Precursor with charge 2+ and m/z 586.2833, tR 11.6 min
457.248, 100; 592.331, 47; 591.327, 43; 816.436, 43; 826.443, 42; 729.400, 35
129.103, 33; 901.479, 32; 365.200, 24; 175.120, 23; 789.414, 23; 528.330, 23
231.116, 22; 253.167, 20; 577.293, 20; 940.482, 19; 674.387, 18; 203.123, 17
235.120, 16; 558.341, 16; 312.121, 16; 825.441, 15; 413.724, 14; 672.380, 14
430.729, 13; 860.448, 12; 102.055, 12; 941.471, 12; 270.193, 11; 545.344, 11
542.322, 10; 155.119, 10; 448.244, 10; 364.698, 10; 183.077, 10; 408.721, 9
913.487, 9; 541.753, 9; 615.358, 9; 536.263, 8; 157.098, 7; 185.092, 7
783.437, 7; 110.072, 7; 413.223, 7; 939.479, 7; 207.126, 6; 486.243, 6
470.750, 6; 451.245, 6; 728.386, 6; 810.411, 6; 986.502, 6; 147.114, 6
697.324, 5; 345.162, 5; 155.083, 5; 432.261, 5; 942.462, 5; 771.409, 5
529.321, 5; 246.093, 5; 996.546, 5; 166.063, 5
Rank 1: (pyro)-QAEADELREK
P(correct): 0.90
Modifications: cyclisation to pyroglutamate on the N-terminus
Error: +0.3 ppm
Intensity explained: 18%
Bonds covered: 7 of 9
From protein: Lon protease (lon, A0A8S0WDQ5)
Protein positions: 245-254
Observed mass: 1170.552 Da
Residues the ladder does not order: Q1-A2, R8-E9
Assigned peaks: [(102.055, "immonium E"), (129.103, "y1-H2O"), (147.114, "y1"), (155.083, "a2"), (183.077, "b2"), (312.121, "b3"), (430.729, "y7(2+)"), (432.261, "y3"), (486.243, "y8-H2O(2+)"), (545.344, "y4"), (674.387, "y5"), (771.409, "y6-H2O"), (789.414, "y6"), (860.448, "y7")]
Probably co-isolated: VMNPHPFTAR [z=2] - y1 175.120, b2 231.116, b3 345.162, y5 591.327, y6 728.386, y7 825.441, y8 939.479

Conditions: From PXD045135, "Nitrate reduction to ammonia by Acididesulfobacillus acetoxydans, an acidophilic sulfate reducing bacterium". Sample organism: Acididesulfobacillus acetoxydans. Experimental condition: strain: DSM 29876; material: cells; medium: anoxic basal medium with glycerol and yeast extract; time: mid-exponential phase; treatment: sulfate as electron acceptor (20 mM sulfate). Digested with trypsin. Data were collected with HCD fragmentation on Orbitrap Exploris 480.